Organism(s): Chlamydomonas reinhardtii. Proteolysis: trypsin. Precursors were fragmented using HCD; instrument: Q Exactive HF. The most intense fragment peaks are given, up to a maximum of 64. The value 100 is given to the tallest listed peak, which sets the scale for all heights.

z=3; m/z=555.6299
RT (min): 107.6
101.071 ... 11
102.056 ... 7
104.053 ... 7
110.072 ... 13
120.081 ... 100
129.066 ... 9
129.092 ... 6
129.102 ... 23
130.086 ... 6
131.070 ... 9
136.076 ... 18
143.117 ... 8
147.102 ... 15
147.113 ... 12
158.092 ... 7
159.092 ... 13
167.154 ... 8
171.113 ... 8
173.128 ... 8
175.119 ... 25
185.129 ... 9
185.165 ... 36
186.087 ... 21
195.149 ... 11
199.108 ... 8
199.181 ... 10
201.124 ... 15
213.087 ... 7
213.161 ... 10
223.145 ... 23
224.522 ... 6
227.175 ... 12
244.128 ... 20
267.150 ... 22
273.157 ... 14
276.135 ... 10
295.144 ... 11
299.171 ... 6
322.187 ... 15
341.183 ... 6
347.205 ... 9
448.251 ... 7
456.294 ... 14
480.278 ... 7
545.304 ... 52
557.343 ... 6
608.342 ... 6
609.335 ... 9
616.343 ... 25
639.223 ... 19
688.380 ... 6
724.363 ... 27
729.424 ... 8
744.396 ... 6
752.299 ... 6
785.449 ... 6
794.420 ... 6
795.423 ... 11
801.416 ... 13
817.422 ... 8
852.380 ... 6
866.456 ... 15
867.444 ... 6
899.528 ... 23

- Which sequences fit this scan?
  1. FFTVALGQGQAPTATR [99%]

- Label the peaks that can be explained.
  120.081 -> imm(F), 545.304 -> y5, 175.119 -> y1, 616.343 -> y6, 267.150 -> a2, 273.157 -> y5 2+, 801.416 -> y8, 101.071 -> imm(Q), 295.144 -> b2, 347.205 -> y3, 448.251 -> y4, 158.092 -> y1-NH3, 744.396 -> y7, 341.183 -> internal APTA, 299.171 -> internal LGQ